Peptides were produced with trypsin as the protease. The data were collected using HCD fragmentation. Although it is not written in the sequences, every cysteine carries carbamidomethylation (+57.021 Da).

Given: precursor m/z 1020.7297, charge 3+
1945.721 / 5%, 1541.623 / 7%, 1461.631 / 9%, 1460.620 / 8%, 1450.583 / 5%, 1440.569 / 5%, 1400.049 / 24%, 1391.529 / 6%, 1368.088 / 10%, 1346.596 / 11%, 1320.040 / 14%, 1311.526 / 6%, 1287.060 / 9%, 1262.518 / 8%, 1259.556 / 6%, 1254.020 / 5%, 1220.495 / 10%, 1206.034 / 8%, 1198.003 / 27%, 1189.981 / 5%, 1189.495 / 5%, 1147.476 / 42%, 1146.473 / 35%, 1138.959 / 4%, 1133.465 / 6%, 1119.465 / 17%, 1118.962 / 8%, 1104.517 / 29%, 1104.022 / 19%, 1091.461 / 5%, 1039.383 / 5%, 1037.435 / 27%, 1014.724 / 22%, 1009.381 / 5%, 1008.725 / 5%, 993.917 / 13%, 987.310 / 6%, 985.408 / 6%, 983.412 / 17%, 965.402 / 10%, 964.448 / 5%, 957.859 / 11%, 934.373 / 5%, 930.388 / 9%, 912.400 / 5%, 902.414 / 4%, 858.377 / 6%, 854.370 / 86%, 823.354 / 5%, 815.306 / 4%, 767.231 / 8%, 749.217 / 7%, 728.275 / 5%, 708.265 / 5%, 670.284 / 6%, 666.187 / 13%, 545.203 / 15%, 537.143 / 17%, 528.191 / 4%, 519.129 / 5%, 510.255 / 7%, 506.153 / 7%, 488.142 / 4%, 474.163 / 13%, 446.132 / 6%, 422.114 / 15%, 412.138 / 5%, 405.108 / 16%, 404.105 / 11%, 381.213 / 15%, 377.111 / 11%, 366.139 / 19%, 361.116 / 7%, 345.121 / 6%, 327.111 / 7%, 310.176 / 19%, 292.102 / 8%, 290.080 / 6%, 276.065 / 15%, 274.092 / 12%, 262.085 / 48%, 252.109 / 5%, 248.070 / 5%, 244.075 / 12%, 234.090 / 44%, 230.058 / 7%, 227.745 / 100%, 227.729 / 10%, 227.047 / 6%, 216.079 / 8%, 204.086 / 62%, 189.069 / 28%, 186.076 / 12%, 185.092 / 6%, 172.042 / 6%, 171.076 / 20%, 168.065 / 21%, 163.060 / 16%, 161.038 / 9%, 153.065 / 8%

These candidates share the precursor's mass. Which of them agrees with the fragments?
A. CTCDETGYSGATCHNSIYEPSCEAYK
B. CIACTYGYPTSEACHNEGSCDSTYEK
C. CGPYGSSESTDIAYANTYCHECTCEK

A, sequence CTCDETGYSGATCHNSIYEPSCEAYK. b and y ions matched: 28 for A, 1 for B and 1 for C.

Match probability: 99%
Ions assigned:
internal PS: 185.092
internal SC-H2O: 230.058
a(2): 234.090
b(2)-H2O: 244.075
internal SC: 248.070
internal HN: 252.109
b(2): 262.085
internal CD: 276.065
internal CE: 290.080
y(2): 310.176
internal PSC-H2O: 327.111
internal PSC: 345.121
internal CEA: 361.116
internal TCD: 377.111
y(3): 381.213
b(3)-H2O: 404.105
internal CDE: 405.108
internal CHN: 412.138
b(3): 422.114
internal EPSC: 474.163
internal TCDE: 506.153
y(4): 510.255
b(4)-H2O: 519.129
b(4): 537.143
internal PSCEA: 545.203
b(5): 666.187
y(5): 670.284
internal PSCEAY: 708.265
b(6)-H2O: 749.217
b(6): 767.231
y(7): 854.370
b(17)^2+: 957.859
y(16)^2+: 965.402
y(8): 983.412
y(17)-NH3^2+: 985.408
b(8): 987.310
y(17)^2+: 993.917
p-H2O^3+: 1014.724
y(18)^2+: 1037.435
b(18)^2+: 1039.383
y(19)^2+: 1118.962
y(19)^2+ isotope: 1119.465
y(20)-NH3^2+: 1138.959
y(9): 1146.473
y(20)^2+: 1147.476
y(21)-NH3^2+: 1189.495
y(21)^2+: 1198.003
y(22)-NH3^2+: 1254.020
y(10): 1259.556
y(22)^2+: 1262.518
y(23)-NH3^2+: 1311.526
y(23)^2+: 1320.040
y(11): 1346.596
y(24)-NH3^2+: 1391.529
y(24)^2+: 1400.049
y(25)^2+: 1450.583
y(12): 1460.620
y(12) isotope: 1461.631